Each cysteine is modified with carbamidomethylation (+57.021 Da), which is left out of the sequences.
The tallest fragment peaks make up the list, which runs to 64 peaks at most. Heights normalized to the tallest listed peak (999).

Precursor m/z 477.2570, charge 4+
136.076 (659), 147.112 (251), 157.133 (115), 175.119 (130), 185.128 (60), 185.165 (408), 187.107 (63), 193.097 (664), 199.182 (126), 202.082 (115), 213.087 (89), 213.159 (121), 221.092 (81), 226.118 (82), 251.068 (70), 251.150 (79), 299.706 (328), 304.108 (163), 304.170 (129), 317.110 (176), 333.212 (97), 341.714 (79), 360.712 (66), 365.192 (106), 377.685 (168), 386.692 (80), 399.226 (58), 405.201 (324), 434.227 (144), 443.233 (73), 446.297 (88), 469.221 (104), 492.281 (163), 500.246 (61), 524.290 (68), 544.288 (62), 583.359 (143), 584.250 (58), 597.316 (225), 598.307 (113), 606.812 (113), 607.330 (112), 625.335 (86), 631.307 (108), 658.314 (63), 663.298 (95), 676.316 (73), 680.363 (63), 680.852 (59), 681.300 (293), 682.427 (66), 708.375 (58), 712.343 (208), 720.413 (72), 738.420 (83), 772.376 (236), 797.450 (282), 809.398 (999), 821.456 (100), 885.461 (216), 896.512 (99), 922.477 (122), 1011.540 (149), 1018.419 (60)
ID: VLARPQATM[Oxidation]LPDMYRK
Match confidence: highly likely, 90%
Calculated mass: 1904.9965 Da
Matched intensity: 33%
Cleavages seen: 6 of 15
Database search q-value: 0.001
Residues the ladder does not order: V1-L2, A3-M9, M13-R15
Fragment annotation: [(136.076, "Imm-Y"), (147.112, "y1+"), (185.165, "a2+"), (213.159, "b2+"), (405.201, "y6++"), (597.316, "y4+"), (712.343, "y5+"), (809.398, "y6+"), (922.477, "y7+")]
Probable co-eluting peptide: GYSNDVDVHISVK [z=3] - b2+ 221.092, y3+ 333.212, y4+ 446.297, y6+ 682.427, y7+ 797.450, y8+ 896.512, y9+ 1011.540

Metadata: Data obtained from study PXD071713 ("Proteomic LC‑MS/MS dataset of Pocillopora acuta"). The sample was prepared from Pocillopora acuta. Sample details: material: whole larvae (pool of 10); time: stage 4 settler. Cleaved with trypsin. The peptide ions were fragmented by HCD; the mass spectrometer was Q Exactive HF.